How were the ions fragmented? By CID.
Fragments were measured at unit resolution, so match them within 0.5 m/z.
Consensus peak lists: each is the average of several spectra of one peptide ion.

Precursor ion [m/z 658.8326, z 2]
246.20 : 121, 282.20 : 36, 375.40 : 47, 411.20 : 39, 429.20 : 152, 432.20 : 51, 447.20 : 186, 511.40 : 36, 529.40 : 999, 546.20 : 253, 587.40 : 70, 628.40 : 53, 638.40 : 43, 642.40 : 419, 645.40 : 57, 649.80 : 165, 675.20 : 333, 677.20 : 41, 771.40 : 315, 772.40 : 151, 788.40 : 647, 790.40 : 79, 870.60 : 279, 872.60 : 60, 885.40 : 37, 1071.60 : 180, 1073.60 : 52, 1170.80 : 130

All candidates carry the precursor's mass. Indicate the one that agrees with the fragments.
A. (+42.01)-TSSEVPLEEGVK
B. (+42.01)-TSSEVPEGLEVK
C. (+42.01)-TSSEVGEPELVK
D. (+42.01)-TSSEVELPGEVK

Choice D, (+42.01)-TSSEVELPGEVK. Matched ions (b and y): 10 for A, 10 for B, 8 for C and 15 for D.

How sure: almost certain
Assignments: 529.40 y5; 788.40 b7; 642.40 y6; 675.20 b6; 771.40 y7; 870.60 y8; 546.20 b5; 447.20 b4; 1071.60 b10; 649.80 precursor-18(2+); 429.20 b4-18; 772.40 y7+i; 1170.80 b11; 246.20 y2; 587.40 y11(2+); 432.20 y4; 375.40 y3; 885.40 b8; 511.40 y5-18